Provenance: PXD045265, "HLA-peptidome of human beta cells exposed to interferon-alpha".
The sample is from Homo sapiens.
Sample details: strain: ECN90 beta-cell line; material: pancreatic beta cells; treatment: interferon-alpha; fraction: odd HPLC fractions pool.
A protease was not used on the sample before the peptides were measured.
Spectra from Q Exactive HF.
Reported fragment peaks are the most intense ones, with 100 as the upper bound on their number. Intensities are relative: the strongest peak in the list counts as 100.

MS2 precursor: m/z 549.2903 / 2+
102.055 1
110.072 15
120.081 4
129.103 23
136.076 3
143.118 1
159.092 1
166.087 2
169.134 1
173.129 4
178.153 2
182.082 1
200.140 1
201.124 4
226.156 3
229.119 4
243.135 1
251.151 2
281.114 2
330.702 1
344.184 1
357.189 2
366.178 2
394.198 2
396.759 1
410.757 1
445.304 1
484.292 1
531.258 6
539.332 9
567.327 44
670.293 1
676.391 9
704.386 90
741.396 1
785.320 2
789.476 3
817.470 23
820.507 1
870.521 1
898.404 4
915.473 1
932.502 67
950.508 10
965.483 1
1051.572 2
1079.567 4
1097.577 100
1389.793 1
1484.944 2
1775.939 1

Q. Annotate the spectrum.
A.
y1+ 166.09
y2+ 281.11
y3+ 394.20
y4+ 531.26
y6+ 741.40
b3+ 357.19
b5+ 567.33
b6+ 704.39
b7+ 817.47
b8+ 932.50
b6-NH3++ 344.18
b8-NH3+ 915.47
a5+ 539.33
a6+ 676.39
a7+ 789.48
prec+ 1097.58
int. LD-CO 201.12
int. LD 229.12
int. IH 251.15
int. HLD 366.18
Imm-E 102.06
Imm-H 110.07
Imm-F 120.08

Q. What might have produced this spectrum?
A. REAPIHLDF
Match probability: 0.99